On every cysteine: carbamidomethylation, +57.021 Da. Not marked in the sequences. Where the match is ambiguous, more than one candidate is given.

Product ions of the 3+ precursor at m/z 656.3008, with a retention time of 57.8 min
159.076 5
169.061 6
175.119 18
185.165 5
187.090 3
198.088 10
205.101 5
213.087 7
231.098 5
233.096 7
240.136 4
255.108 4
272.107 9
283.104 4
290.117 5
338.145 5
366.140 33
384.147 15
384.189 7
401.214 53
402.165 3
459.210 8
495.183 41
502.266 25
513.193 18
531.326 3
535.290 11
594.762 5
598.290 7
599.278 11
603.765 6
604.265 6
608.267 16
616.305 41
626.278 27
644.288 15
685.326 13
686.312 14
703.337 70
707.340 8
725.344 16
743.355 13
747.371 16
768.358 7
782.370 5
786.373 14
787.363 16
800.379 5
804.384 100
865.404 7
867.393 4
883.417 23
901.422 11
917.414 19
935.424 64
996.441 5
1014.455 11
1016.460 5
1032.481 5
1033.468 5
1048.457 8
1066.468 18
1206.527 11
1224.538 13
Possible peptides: {"EGGGTELVGTMMTSNTPER": "near certain"}
Modifications: none; Backbone bonds with an ion: 12 of 18; Taxon: Homo sapiens; Neutral mass: 1965.881 Da
Fragment assignments: {"159.08": "a2", "169.06": "b2-H2O", "175.12": "y1", "205.10": "internal TM-CO", "213.09": "internal TE-H2O", "231.10": "internal TE", "233.10": "internal TM", "272.11": "internal GTM-H2O", "283.10": "b4-H2O", "290.12": "internal GTM", "384.15": "b5-H2O", "384.19": "y3-NH3", "401.21": "y3", "402.17": "b5", "459.21": "y8-H2O^2", "502.27": "y4", "513.19": "b6-H2O", "598.29": "y5-H2O", "599.28": "y5-NH3", "603.77": "y11-H2O^2", "604.27": "y11-NH3^2", "616.31": "y5", "626.28": "b7-H2O", "644.29": "b7", "685.33": "y6-H2O", "686.31": "y6-NH3", "703.34": "y6", "725.34": "b8-H2O", "743.36": "b8", "782.37": "b9-H2O", "786.37": "y7-H2O", "787.36": "y7-NH3", "800.38": "b9", "804.38": "y7", "883.42": "b10-H2O", "901.42": "b10", "917.41": "y8-H2O", "935.42": "y8", "1014.46": "b11-H2O", "1048.46": "y9-H2O", "1066.47": "y9", "1206.53": "y11-H2O", "1224.54": "y11"}

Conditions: The sample was obtained from Homo sapiens. Peptides were generated by digestion with trypsin. MS/MS fragmentation: HCD.